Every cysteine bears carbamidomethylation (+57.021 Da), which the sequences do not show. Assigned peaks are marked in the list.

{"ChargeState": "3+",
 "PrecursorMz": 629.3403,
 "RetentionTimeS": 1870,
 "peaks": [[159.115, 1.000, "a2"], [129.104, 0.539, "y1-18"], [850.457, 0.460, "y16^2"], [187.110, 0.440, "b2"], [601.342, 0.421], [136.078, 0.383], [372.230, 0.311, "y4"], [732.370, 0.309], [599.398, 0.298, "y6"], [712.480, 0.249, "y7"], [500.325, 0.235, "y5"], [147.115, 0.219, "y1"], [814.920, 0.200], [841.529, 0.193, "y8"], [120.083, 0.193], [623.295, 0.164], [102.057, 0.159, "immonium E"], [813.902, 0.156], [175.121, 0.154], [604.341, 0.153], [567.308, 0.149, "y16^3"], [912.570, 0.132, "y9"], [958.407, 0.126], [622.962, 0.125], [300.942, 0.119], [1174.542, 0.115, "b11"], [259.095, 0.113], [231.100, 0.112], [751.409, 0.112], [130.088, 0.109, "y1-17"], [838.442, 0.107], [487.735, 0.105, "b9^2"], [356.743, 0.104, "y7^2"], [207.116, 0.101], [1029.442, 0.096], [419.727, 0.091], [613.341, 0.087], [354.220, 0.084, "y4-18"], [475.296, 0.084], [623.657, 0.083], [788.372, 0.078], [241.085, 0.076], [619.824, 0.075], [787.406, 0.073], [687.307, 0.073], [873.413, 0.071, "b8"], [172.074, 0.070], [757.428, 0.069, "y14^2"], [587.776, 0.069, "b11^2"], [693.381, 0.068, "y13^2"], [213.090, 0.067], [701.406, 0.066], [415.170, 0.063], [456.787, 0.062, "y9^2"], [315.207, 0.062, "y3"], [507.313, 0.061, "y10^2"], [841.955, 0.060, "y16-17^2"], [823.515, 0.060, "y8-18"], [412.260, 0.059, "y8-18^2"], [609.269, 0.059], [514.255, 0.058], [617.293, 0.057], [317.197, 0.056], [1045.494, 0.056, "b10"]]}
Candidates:
1) SVADKQEDTAEIVKGPAK [99%]
PTMs: none
Monoisotopic mass: 1884.9793 Da
Intensity explained: 56%
Bond coverage: 12 of 17
Measured neutral mass: 1884.999 Da
Apparently also in the isolation window: EEYPREDGASFEEAKK (3+, m/z 628.97): b2 259.095, y4 475.296, y5 604.341, y6 751.409, y7 838.442

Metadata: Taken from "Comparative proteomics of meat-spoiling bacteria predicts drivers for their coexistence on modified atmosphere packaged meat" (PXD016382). Sample conditions: material: bacterial cells; medium: meat simulation medium; time: exponential growth phase. Digestion: trypsin. Instrument: Q Exactive HF-X, HCD.